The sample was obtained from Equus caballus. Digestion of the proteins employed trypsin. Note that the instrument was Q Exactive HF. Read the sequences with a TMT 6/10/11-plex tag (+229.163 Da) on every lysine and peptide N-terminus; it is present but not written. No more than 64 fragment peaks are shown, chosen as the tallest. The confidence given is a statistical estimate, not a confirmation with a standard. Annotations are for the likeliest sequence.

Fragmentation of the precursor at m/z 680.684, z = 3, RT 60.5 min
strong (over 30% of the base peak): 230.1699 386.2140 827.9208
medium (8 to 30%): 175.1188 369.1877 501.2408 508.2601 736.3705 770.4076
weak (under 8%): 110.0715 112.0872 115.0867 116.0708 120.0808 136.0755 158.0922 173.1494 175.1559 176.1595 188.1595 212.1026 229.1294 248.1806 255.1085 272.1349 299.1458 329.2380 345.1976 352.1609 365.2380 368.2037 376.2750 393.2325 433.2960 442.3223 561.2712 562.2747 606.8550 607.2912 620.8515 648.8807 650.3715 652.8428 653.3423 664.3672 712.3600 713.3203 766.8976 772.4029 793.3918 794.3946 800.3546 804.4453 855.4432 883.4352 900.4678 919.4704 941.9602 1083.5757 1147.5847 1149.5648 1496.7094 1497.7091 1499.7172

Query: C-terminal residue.
Arginine (R)

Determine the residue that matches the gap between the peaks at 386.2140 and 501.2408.
Taking the difference yields 115.0268, in agreement with aspartate (D), residue mass 115.0269.

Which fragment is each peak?
y1 +R (175.1188) | y3 +PN (386.2140) | y4 +D (501.2408) | y6 +PD (713.3203) | y7 +S (800.3546) | y9^2 +FK (652.8428) | y11^2 +LD (766.8976) | b1 +Y (393.2325) | b2 +D (508.2601) | b4 +LD (736.3705) | b5 +F (883.4352) | b6^2 +K (620.8515) | b7^2 +S (664.3672) | b9^2 +PD (770.4076) | b10^2 +D (827.9208) | y1-NH3 (158.0922) | y2-NH3 (272.1349) | y3-H2O (368.2037) | y3-NH3 (369.1877) | a1 (365.2380) | a5 (855.4432) | int(PN) (212.1026) | R-NH3 immonium (112.0872) | F immonium (120.0808) | Y immonium (136.0755) | whole tag (230.1699) | y9^2 iso1 (653.3423)

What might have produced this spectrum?
YDLDFKSPDDPNR
Match probability: 99%
Close rivals: none found

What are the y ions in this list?
y1, y3, y4, y6, y7, y9 and y11.